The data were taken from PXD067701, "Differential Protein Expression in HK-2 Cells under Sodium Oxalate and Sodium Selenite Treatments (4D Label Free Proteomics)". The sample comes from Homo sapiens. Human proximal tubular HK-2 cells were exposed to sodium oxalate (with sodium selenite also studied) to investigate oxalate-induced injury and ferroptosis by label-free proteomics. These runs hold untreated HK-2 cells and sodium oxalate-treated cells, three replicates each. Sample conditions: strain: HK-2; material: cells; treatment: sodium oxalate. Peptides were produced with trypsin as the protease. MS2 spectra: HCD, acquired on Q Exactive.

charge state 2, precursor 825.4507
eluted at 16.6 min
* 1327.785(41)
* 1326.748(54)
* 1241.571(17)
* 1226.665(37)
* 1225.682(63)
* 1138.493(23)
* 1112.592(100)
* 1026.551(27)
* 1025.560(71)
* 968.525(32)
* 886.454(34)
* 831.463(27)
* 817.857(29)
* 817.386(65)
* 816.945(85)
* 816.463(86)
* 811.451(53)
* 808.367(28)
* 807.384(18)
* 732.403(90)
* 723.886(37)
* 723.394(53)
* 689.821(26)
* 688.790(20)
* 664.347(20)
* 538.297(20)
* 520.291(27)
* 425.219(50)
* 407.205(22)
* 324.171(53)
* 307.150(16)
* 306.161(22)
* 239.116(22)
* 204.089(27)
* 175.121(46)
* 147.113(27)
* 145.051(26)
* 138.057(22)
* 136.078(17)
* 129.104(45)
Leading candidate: SVHTLSGHTNAVATVR 0.99
Chemical formula: C69H116N24O23
Precursor mass error: +13.5 ppm
Bonds covered: 8 of 15
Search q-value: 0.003
Source protein: Pleiotropic regulator 1 (PLRG1, O43660)
Position in protein: 322-337
Measured neutral mass: 1648.887 Da
Peptide ends: one end was not made by the enzyme
Order not fixed by the main ion series: S1-V2, T9-V15
Ion assignments: 175.121 is y1; 239.116 is int(HT); 306.161 is b3-H2O; 324.171 is b3; 407.205 is b4-H2O; 425.219 is b4; 520.291 is b5-H2O; 538.297 is b5; 664.347 is b7-H2O; 723.394 is y14-H2O 2+; 723.886 is y14-NH3 2+; 732.403 is y14 2+; 816.945 is prec-NH3 2+; 831.463 is y8; 968.525 is y9; 1025.560 is y10; 1112.592 is y11; 1225.682 is y12; 1326.748 is y13